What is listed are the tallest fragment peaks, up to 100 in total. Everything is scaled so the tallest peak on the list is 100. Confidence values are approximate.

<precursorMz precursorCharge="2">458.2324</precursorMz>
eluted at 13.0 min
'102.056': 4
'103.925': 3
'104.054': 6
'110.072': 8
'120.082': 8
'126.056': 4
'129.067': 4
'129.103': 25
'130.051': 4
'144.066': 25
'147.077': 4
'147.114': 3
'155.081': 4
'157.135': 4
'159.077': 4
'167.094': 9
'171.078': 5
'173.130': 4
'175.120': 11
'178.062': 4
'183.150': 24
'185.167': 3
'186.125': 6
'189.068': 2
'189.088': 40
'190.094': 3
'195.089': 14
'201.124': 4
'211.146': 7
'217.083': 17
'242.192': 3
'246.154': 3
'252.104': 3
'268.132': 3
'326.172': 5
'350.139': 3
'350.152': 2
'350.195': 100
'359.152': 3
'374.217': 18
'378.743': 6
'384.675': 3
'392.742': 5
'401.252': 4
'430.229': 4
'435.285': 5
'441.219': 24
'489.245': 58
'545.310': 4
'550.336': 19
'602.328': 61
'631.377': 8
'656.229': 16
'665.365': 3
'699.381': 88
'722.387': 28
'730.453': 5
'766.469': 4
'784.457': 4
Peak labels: y1 +R 175.12, y2 +A 246.15, y3 +Q 374.22, y4 +D 489.25, y5 +L 602.33, y6 +P 699.38, y6²⁺ 350.20, b2 +DT 217.08, a2 189.09, internal PL-CO 183.15, internal PL 211.15, internal PLD 326.17, a2 M+1 190.09
Likeliest peptide: DTPLDQAR, 0.99
Formula: C37H62N12O15
Matched intensity: 58%
Bonds covered: 6 of 7
Residues the ladder does not order: D1-T2

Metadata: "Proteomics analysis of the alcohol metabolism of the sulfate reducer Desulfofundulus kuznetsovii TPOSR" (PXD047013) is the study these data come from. Sampled organism(s): Desulfofundulus sp. TPOSR. Sample details: strain: TPOSR (DSM 110707); genome: GCF_011393055.1; material: cells; time: mid-exponential phase. The sample was digested using trypsin. Note that the data were acquired on Orbitrap Exploris 480 with HCD fragmentation.